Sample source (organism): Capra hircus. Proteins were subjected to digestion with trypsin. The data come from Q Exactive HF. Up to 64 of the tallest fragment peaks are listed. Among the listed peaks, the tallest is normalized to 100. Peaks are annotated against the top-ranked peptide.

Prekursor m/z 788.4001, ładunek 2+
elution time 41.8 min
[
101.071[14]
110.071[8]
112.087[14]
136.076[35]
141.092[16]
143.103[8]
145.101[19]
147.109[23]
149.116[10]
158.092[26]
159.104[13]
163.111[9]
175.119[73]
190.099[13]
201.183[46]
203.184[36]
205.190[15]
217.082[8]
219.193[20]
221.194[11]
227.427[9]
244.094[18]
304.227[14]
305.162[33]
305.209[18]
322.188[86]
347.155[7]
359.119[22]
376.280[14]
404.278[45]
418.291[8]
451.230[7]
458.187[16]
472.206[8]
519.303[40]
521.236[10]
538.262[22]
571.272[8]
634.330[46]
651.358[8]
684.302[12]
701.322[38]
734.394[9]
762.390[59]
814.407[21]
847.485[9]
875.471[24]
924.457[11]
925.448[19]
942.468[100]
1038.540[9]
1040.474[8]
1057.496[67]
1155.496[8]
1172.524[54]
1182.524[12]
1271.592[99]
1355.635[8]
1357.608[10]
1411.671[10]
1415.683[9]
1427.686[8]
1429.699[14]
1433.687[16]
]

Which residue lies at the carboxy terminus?
Arginine (R)

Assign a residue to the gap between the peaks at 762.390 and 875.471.
The residue matching the gap of 113.081 is leucine or isoleucine (L/I), residue mass 113.084.

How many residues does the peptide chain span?
10 amino acid residues.

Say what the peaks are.
mz,ion
175.119,y1 +R
322.188,y2 +F
451.230,y3 +E
538.262,y4 +S
701.322,y5 +Y
814.407,y6 +I
942.468,y7 +Q
1057.496,y8 +D
1172.524,y9 +D
404.278,b1 +(+304.21)-V
519.303,b2 +D
634.330,b3 +D
762.390,b4 +Q
875.471,b5 +I
1038.540,b6 +Y
158.092,y1-NH3
305.162,y2-NH3
521.236,y4-NH3
684.302,y5-NH3
924.457,y7-H2O
925.448,y7-NH3
1040.474,y8-NH3
1155.496,y9-NH3
376.280,a1
734.394,a4
847.485,a5
217.082,SE internal
244.094,DQ internal
359.119,DDQ internal
472.206,DDQI internal
101.071,immonium Q
112.087,immonium R-NH3
136.076,immonium Y

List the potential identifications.
(+304.21)-VDDQIYSEFR
Match probability: 99%

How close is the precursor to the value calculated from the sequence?
The expected m/z is 788.4014, making the error -1.7 ppm.

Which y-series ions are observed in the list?
y1, y2, y3, y4, y5, y6, y7, y8 and y9.